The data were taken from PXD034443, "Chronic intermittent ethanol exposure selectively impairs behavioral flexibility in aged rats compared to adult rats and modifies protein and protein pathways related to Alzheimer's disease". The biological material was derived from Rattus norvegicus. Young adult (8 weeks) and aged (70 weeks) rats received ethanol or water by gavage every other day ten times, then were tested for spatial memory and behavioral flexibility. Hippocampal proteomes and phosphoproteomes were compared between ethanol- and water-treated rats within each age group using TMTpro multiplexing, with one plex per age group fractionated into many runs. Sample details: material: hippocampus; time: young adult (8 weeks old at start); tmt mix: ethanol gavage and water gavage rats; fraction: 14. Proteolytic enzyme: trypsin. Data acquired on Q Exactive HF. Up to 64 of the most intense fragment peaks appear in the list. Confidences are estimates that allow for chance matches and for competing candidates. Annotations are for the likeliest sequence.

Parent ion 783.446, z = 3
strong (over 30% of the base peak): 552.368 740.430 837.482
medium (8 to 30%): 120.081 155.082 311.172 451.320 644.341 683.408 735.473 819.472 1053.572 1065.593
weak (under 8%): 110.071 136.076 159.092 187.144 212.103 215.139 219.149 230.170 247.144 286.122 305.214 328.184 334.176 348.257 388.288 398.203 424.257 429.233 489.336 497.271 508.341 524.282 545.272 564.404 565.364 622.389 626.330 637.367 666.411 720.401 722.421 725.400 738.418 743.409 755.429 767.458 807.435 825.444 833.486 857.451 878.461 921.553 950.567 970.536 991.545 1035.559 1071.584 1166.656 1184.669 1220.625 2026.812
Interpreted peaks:
451.320 → y1
552.368 → y2
683.408 → y3
740.430 → y4
837.482 → y5
950.567 → y6
1065.593 → y7
247.144 → b2
334.176 → b3
545.272 → b5
644.341 → b6
743.409 → b7
857.451 → b8
970.536 → b9
1071.584 → b10
1184.669 → b11
722.421 → y4-H2O
819.472 → y5-H2O
626.330 → b6-H2O
725.400 → b7-H2O
1053.572 → b10-H2O
1166.656 → b11-H2O
219.149 → a2
155.082 → int. PG
187.144 → int. LT-CO
212.103 → int. PN
215.139 → int. LT
286.122 → int. PGM
311.172 → int. PNV
328.184 → int. LVD
398.203 → int. SPNV
429.233 → int. TLVD
524.282 → int. PNVVN
637.367 → int. PNVVNL
120.081 → Imm-F
305.214 → intact tag
Proposed peptide: VFSPNVVNLTLVDLPGMTK[TMTpro] (confidence 99%)
Modified residues: a TMTpro tag on K19 | Monoisotopic mass: 2347.3146 Da | Intensity explained: 80% | Protein: Dynamin-1-like protein (Dnm1l, O35303) | Precursor neutral mass: 2347.316 Da | Order taken from the database: V1-F2, P4-N5